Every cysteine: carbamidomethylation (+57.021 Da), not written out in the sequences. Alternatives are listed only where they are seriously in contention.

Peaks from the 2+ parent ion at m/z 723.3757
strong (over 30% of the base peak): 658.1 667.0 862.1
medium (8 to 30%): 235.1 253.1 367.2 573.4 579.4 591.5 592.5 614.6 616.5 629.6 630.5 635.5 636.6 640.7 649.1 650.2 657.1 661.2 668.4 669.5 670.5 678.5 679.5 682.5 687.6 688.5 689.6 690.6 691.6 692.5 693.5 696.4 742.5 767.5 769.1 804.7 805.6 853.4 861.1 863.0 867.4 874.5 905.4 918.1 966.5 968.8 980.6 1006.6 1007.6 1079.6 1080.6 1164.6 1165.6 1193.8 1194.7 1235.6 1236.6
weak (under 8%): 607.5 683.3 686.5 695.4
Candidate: IPAGTTYYLVNPH
Reliability: 99%
Mods: none | Molecular formula: C68H100N16O19 | Mass error: +1.2 ppm | Intensity explained: 41%
Assigned peaks:
667.0	y12²⁺
658.1	y12-H2O²⁺
742.5	y6
905.4	y7
253.1	y2
1006.6	y8
579.4	y5
1193.8	b11
1079.6	b10
867.4	b8
1235.6	y11
235.1	y2-H2O
1194.7	b11 13C
1164.6	y10
1080.6	b10 13C
367.2	y3
1165.6	y10 13C
1236.6	y11 13C
980.6	b9
1007.6	y8 13C
686.5	b7-H2O

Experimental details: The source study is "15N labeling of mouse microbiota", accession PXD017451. Sample conditions: organism: Mus musculus gut microbiota; material: stool; treatment: 15N-labelled diet; mixture: labelled sample plus unlabelled day 0 reference. The peptides result from digestion with trypsin. Instrument: LTQ Orbitrap Elite, CID. Fragment masses are of low resolution, good to about 0.5 m/z.